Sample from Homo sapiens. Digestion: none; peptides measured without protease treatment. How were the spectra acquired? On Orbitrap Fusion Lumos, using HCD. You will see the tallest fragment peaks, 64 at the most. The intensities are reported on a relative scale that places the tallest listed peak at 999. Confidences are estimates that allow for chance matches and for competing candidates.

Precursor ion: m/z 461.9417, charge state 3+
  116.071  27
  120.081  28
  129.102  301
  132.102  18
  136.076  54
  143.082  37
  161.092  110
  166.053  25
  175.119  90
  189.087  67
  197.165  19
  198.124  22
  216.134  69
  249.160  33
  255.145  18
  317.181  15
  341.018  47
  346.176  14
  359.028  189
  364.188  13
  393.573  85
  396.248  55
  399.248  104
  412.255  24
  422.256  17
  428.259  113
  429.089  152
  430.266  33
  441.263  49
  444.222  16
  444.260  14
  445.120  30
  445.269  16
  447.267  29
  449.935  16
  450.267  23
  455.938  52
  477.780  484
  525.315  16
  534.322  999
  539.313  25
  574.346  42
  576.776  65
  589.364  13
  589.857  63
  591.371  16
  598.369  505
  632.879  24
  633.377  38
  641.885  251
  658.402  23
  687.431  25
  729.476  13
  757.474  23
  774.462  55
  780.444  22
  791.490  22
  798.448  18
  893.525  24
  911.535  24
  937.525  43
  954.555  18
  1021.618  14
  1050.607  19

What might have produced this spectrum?
1. TSKLYSLLFRR (prob. 0.99)

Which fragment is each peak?
y1 (175.119), y4 (591.371), y6 (791.490), y6 2+ (396.248), y7 (954.555), y7 2+ (477.780), y8 2+ (534.322), y9 2+ (598.369), y9 3+ (399.248), y10 2+ (641.885), y10 3+ (428.259), b2 (189.087), b3 (317.181), b4 (430.266), y4-NH3 (574.346), y5-NH3 (687.431), y6-NH3 (774.462), y7-NH3 (937.525), y8-NH3 (1050.607), y8-H2O 2+ (525.315), y9-H2O 2+ (589.364), y9-NH3 2+ (589.857), y10-H2O 2+ (632.879), y10-NH3 2+ (633.377), b4-H2O (412.255), a2 (161.092), precursor-H2O 3+ (455.938), int SK-H2O (198.124), int SK (216.134), int LYS-H2O (346.176), int LYS (364.188), imm(F) (120.081), imm(Y) (136.076)